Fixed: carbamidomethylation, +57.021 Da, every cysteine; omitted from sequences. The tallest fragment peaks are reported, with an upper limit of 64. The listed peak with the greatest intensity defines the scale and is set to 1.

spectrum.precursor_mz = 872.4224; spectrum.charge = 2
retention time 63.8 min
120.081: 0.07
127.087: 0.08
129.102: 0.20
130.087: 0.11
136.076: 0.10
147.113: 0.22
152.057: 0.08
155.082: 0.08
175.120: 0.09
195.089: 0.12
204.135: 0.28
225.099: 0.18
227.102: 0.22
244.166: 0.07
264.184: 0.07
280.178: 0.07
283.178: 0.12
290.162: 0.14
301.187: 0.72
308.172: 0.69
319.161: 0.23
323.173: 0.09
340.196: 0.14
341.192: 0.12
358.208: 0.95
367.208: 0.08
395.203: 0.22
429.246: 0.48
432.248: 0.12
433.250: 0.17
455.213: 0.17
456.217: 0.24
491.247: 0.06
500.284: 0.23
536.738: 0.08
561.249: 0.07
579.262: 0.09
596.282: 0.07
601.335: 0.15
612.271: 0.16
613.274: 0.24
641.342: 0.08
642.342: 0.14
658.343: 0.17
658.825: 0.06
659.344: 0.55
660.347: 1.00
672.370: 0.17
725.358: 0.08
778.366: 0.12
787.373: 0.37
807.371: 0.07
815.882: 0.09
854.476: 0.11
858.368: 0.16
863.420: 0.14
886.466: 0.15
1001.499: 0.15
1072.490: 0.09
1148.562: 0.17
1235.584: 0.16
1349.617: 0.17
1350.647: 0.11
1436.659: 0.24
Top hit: LGHSNSFDVDATAAGPGK
Confidence: near certain
Competing matches: n/a
Molecular formula: C74H114N22O27
Calculated monoisotopic mass: 1742.8224 Da
Precursor error: +4.5 ppm
Share of listed intensity explained: 62%
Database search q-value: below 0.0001
Source protein: Calponin-homology (CH) domain-containing protein (fln-2, D0VWL6)
Residues the ladder does not order: V9-D10
Fragment matches:
120.081  F immonium
127.087  int GP-CO
129.102  y1-H2O
130.087  y1-NH3
147.113  y1
155.082  int GP
195.089  int GH
204.135  y2
225.099  int HS
280.178  a3
283.178  y3-H2O
290.162  b3-H2O
301.187  y3
308.172  b3
340.196  y4-H2O
358.208  y4
367.208  a4
395.203  b4
429.246  y5
500.284  y6
536.738  b10++
579.262  b6-NH3
596.282  b6
601.335  y7
672.370  y8
778.366  y16-H2O++
787.373  y16++
807.371  y17-NH3++
815.882  y17++
858.368  b8
863.420  precursor-H2O++
886.466  y10
1001.499  y11
1148.562  y12
1235.584  y13
1349.617  y14
1436.659  y15

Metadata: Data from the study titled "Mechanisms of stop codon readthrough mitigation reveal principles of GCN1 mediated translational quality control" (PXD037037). Organisms in this study: Caenorhabditis elegans and Homo sapiens. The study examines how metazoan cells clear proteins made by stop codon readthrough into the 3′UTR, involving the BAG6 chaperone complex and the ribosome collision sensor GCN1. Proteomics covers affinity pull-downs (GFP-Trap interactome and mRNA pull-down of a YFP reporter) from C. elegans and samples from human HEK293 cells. Proteolysis: trypsin. Mass spectrometer: Q Exactive HF. Fragmentation method: HCD.